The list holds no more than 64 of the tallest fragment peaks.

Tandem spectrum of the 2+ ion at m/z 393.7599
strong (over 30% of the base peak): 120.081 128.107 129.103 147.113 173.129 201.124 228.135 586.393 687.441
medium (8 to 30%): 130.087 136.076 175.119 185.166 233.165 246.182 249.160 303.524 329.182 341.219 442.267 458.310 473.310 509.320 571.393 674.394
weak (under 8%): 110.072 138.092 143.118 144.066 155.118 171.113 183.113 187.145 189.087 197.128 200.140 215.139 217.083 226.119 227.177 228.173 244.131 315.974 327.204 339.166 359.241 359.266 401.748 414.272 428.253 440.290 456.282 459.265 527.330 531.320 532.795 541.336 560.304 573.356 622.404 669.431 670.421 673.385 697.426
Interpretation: VTLNIVK (prob. 90%); VTINLVK (prob. 5%)
Mass alone cannot separate the I and L versions.
Modifications: none
Molecular formula: C36H67N9O10
Monoisotopic mass: 785.5011 Da
Matched intensity: 62%
Bonds covered: 6 of 6
Measured neutral mass: 785.505 Da
Order not shown by the fragments: none
Fragment annotation (first sequence):
m/z 687.441: y(6)
m/z 586.393: y(5)
m/z 173.129: a(2)
m/z 147.113: y(1)
m/z 129.103: y(1)-H2O
m/z 201.124: b(2)
m/z 228.135: internal LN
m/z 246.182: y(2)
m/z 341.219: internal LNI
m/z 473.310: y(4)
m/z 130.087: y(1)-NH3
m/z 329.182: internal TLN
m/z 442.267: internal TLNI
m/z 187.145: internal TL-CO
m/z 183.113: b(2)-H2O
m/z 215.139: internal TL
m/z 327.204: internal NIV
m/z 359.266: y(3)
m/z 200.140: internal LN-CO
m/z 669.431: y(6)-H2O
m/z 541.336: b(5)
m/z 428.253: b(4)
m/z 440.290: internal LNIV
m/z 228.173: y(2)-H2O
m/z 670.421: y(6)-NH3
m/z 456.282: y(4)-NH3
m/z 197.128: internal TL-H2O

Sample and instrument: Source species: Cohnella sp. Experimental condition: strain: 56 VKM B-36720; genome: JAZDQE000000000; material: culture supernatant (secretome); extract: in-gel tryptic digest. Digested with trypsin. Peptides were fragmented with HCD and the spectra were recorded on Q Exactive HF.